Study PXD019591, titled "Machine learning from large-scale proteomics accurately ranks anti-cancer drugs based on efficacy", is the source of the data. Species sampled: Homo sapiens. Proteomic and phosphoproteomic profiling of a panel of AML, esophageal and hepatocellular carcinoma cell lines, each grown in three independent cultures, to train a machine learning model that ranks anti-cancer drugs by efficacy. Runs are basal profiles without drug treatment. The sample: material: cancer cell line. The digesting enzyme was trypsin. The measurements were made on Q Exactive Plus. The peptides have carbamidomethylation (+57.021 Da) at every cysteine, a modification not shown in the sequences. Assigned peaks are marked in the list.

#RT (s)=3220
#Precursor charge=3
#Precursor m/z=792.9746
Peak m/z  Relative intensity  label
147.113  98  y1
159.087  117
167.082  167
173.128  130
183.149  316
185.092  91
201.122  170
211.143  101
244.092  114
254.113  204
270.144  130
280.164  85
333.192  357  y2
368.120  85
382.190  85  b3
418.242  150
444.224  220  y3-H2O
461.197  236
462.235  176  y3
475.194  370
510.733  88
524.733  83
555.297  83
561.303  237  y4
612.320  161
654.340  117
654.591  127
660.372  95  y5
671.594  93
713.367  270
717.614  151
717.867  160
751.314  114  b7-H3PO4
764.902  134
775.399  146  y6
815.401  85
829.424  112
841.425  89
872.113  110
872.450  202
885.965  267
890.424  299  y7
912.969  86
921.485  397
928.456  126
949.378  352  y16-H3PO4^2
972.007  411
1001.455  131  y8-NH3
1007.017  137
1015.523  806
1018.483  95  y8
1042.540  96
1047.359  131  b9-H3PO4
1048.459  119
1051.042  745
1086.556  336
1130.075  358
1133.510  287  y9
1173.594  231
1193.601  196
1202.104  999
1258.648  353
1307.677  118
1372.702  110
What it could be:
#1 LMHNAS[+79.9663]DS[+79.9663]EVDQDDVVEWK | 0.99
Chemical formula: C93H143N25O42P2S; Theoretical neutral mass: 2375.9018 Da; Matched intensity: 21%; Cleavages seen: 10 of 18; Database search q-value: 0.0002; Organism: Homo sapiens; Residues the ladder does not order: L1-H3, N4-V10